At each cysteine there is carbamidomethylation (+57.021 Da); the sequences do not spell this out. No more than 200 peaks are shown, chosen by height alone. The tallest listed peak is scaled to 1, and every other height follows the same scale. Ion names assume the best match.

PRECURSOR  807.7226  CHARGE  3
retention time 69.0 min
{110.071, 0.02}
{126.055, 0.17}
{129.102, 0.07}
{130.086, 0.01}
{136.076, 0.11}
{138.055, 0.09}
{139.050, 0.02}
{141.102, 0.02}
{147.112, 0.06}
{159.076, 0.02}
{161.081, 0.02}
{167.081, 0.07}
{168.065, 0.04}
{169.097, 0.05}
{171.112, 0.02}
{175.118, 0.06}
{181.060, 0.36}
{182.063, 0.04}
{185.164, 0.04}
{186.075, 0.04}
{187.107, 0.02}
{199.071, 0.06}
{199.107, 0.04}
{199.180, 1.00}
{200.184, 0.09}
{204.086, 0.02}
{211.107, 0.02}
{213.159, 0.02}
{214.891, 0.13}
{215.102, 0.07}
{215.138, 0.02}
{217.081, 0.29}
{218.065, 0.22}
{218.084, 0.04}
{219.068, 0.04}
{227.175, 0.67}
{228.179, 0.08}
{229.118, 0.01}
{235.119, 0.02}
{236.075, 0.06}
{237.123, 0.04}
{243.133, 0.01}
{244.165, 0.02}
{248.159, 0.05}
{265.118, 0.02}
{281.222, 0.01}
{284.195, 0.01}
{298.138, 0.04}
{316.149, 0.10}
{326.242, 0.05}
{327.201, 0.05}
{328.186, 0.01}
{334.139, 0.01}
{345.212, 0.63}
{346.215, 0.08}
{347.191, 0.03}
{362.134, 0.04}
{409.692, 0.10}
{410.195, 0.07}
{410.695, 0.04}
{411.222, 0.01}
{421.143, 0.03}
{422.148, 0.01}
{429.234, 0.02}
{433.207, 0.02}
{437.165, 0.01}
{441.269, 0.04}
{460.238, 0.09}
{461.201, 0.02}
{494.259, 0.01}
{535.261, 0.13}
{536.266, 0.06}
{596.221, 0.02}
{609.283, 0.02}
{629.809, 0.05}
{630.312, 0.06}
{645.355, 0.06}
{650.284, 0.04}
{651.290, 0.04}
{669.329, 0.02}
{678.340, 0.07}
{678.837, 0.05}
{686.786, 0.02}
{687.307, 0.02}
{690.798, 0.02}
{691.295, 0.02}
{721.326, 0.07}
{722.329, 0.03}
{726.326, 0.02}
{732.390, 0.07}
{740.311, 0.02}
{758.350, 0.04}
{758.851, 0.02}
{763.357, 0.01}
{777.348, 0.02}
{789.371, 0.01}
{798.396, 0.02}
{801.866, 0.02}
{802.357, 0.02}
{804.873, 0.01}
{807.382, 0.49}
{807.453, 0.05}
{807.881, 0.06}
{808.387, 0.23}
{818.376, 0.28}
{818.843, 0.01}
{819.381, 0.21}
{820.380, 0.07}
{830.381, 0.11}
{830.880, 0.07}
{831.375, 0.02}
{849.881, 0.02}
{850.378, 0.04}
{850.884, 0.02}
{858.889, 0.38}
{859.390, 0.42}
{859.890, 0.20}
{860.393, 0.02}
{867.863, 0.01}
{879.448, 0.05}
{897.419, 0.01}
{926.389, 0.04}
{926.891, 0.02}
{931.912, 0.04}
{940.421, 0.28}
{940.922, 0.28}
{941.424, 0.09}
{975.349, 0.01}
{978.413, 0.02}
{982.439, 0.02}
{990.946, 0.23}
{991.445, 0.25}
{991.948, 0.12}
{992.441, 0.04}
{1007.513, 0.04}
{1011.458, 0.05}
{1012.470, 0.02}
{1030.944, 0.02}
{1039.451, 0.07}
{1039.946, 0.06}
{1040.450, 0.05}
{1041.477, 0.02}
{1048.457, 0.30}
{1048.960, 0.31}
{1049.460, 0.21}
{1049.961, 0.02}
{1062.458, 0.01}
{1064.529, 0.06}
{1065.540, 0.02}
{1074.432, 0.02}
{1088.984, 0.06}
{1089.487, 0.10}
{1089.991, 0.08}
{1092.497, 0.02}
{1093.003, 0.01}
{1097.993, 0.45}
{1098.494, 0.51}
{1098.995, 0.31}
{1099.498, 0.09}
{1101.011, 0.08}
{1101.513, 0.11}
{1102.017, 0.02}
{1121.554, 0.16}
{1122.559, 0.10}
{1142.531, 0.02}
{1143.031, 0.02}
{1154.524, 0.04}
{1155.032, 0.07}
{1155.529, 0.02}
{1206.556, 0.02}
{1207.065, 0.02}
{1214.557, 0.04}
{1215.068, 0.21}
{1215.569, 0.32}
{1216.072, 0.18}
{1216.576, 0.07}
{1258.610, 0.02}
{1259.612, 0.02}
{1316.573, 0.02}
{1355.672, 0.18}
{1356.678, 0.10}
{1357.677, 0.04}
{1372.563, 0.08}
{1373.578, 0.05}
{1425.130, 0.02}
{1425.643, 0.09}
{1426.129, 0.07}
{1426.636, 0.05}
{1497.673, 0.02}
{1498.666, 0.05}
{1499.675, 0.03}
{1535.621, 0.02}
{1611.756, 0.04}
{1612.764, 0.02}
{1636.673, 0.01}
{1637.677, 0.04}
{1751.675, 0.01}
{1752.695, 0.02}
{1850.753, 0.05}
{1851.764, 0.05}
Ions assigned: 147.112 -> y1 +K, 248.159 -> y2 +T, 345.212 -> y3 +P, 460.238 -> y4 +D, 645.355 -> y6 +GK, 732.390 -> y7 +S, 879.448 -> y8 +F, 1007.513 -> y10 +GA, 1064.529 -> y11 +G, 1121.554 -> y12 +G, 1258.610 -> y13 +H, 629.809 -> y13²⁺, 1355.672 -> y14 +P, 678.340 -> y14²⁺, 758.350 -> y15²⁺ +C, 801.866 -> y16²⁺ +S, 830.381 -> y17²⁺ +G, 858.889 -> y18²⁺ +G, 940.421 -> y19²⁺ +Y, 990.946 -> y20²⁺ +T, 1048.457 -> y21²⁺ +D, 1097.993 -> y22²⁺ +V, 1154.524 -> y23²⁺ +I, 227.175 -> b2 +II, 326.242 -> b3 +V, 441.269 -> b4 +D, 129.102 -> y1-H2O, 130.086 -> y1-NH3, 327.201 -> y3-H2O, 328.186 -> y3-NH3, 669.329 -> y14-H2O²⁺, 1497.673 -> y15-H2O, 1498.666 -> y15-NH3, 849.881 -> y18-H2O²⁺, 850.378 -> y18-NH3²⁺, 931.912 -> y19-NH3²⁺, 982.439 -> y20-NH3²⁺, 1039.451 -> y21-H2O²⁺, 1088.984 -> y22-H2O²⁺, 1089.487 -> y22-NH3²⁺, 199.180 -> a2, 171.112 -> PT-CO internal, 185.164 -> IV-CO internal, 187.107 -> VD-CO internal, 199.071 -> DT-H2O internal, 199.107 -> PT internal, 213.159 -> IV internal, 215.102 -> VD internal, 217.081 -> DT internal, 235.119 -> PH internal, 237.123 -> TY-CO internal, 265.118 -> TY internal, 298.138 -> VDT-H2O internal, 316.149 -> VDT internal, 429.234 -> IVDT internal, 437.165 -> DTYG internal, 110.071 -> imm(H), 136.076 -> imm(Y), 200.184 -> a2 13C, 218.084 -> DT internal 13C, 228.179 -> b2 13C, 346.215 -> y3 13C, 630.312 -> y13²⁺ 13C, 678.837 -> y14²⁺ 13C, 758.851 -> y15²⁺ 13C, 830.880 -> y17²⁺ 13C, 831.375 -> y17²⁺ 13C2, 850.884 -> y18-NH3²⁺ 13C, 859.390 -> y18²⁺ 13C, 859.890 -> y18²⁺ 13C2, 860.393 -> y18²⁺ 13C3, 940.922 -> y19²⁺ 13C, 941.424 -> y19²⁺ 13C2, 991.445 -> y20²⁺ 13C, 991.948 -> y20²⁺ 13C2, 992.441 -> y20²⁺ 13C3, 1039.946 -> y21-H2O²⁺ 13C, 1040.450 -> y21-H2O²⁺ 13C2, 1048.960 -> y21²⁺ 13C, 1049.460 -> y21²⁺ 13C2, 1049.961 -> y21²⁺ 13C3, 1065.540 -> y11 13C, 1089.991 -> y22-NH3²⁺ 13C, 1098.494 -> y22²⁺ 13C, 1098.995 -> y22²⁺ 13C2, 1099.498 -> y22²⁺ 13C3, 1122.559 -> y12 13C, 1155.032 -> y23²⁺ 13C, 1155.529 -> y23²⁺ 13C2, 1259.612 -> y13 13C, 1356.678 -> y14 13C, 1357.677 -> y14 13C2, 1499.675 -> y15-NH3 13C
Peptide candidates:
  IIVDTYGGSCPHGGGAFSGKDPTK, probability 0.99
Modifications: only the fixed ones
Order not fixed by the main ion series: G15-A16, G19-K20

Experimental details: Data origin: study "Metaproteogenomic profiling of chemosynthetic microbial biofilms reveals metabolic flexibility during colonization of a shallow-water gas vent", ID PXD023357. Proteins extracted in Laemmli buffer with DTT, sonication, 95 °C, then urea; SDS-PAGE in-gel tryptic digest; label-free nanoLC-MS/MS on C18 with Q Exactive HF, data-dependent top-20 HCD; X!Tandem search against metagenomes. Peptides were generated by digestion with trypsin.